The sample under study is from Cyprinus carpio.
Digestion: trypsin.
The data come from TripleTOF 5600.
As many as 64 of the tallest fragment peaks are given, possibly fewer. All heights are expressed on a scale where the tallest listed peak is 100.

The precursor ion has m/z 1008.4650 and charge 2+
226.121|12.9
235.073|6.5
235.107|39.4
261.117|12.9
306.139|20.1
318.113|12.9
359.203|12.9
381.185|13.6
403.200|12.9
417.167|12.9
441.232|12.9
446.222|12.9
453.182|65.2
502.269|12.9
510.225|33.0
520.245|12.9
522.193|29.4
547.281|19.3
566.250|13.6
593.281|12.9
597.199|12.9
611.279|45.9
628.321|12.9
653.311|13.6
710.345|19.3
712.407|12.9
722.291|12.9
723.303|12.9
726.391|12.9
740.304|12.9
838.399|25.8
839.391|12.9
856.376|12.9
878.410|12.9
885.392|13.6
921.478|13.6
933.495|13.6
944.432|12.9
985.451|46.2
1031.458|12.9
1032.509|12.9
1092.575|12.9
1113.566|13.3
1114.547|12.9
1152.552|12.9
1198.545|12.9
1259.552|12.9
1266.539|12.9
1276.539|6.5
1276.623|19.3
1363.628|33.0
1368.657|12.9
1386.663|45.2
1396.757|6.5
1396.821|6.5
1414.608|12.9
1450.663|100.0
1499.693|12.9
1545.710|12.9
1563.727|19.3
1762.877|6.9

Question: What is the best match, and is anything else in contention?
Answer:
  YAAM(+15.99)LSSYQFQVTSM(+15.99)EK (confidence 90%)

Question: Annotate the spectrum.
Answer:
510.225  y4
611.279  y5
710.345  y6
838.399  y7
985.451  y8
1363.628  y11
1450.663  y12
1563.727  y13
235.107  b2
306.139  b3
453.182  b4
1031.458  b9
1259.552  y10-NH3
1386.663  y12-CH4SO
1545.710  y13-H2O
502.269  b5-CH4SO
885.392  b8-H2O
403.200  int AAM(+15.99)L